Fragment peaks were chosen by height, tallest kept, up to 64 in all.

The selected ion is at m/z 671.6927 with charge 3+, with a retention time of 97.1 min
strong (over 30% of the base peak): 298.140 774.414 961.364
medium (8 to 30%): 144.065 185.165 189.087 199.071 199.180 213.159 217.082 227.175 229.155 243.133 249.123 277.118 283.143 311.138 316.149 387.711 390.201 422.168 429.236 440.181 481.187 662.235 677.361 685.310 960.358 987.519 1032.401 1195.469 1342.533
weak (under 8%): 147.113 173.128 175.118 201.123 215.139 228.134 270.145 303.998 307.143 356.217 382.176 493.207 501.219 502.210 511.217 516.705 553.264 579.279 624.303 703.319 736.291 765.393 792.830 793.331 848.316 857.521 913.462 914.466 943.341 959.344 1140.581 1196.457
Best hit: MFHTSVPLLNVPPELYR (prob. 90%)
Mods: none
Calculated mass: 2012.0554 Da
Share of listed intensity explained: 18%
Bond coverage: 7 of 16
Source protein: Cholesterol side-chain cleavage enzyme, mitochondrial (CYP11A1, P00189)
Position in protein: 240-256
Species: Bos taurus
Fragment matches: y1 +R = 175.118, y5 = 677.361, y6 +P = 774.414, y6++ = 387.711, y8 +NV = 987.519, b6 = 703.319, b8 +PL = 913.462, b10 +LN = 1140.581, b6-H2O = 685.310, b8 iso1 = 914.466

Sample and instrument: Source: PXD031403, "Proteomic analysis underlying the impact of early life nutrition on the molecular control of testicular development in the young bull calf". The material is from Bos taurus. The sample: material: testes parenchyma. The protein sample was treated with trypsin for digestion. Acquired on Q Exactive with HCD.